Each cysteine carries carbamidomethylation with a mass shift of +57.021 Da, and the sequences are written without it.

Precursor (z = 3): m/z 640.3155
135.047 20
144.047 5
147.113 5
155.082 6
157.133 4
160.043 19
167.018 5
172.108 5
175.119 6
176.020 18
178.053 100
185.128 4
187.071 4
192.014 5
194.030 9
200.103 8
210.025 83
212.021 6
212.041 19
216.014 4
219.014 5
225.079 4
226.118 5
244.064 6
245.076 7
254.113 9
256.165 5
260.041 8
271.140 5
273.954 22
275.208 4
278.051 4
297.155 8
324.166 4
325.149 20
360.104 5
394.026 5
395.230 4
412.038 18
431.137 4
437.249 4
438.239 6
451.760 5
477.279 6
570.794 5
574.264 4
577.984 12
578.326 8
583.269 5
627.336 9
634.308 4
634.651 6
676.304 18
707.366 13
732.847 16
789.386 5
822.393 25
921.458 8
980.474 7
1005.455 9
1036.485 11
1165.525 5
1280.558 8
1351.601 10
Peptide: QAAALLADEDVDETSSKR (near certain, 99%)
Calculated monoisotopic mass: 1917.9280 Da | Share of listed intensity explained: 34% | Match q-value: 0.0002 | Observed mass: 1917.925 Da | Residues whose order the peaks leave open: Q1-A2, S15-K17
Matched peaks: y(7) = 822.393 | b(4)-NH3 = 325.149 | y(12)^2 = 676.304 | y(13)^2 = 732.847 | y(6) = 707.366 | y(9) = 1036.485 | y(12) = 1351.601 | b(3)-NH3 = 254.113 | b(2) = 200.103 | y(8) = 921.458 | y(5) = 578.326 | y(11) = 1280.558 | b(10)-H2O = 980.474 | y(4) = 477.279 | y(1) = 175.119 | b(5)-NH3 = 438.239 | internal-AAL = 256.165 | y(14)^2 = 789.386 | internal-DED = 360.104 | b(3) = 271.140 | y(10) = 1165.525 | a(2) = 172.108 | y(10)^2 = 583.269 | p-H2O^3 = 634.308 | b(5)-H2O = 437.249 | y(10)-H2O^2 = 574.264 | internal-ADED = 431.137 | b(4)-H2O = 324.166

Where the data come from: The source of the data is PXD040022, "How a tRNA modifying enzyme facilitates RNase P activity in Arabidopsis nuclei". Derived from Nicotiana benthamiana. Conditions of this sample: material: leaves; extract: immunoprecipitation. The digest was prepared with trypsin. Instrument used: Q Exactive.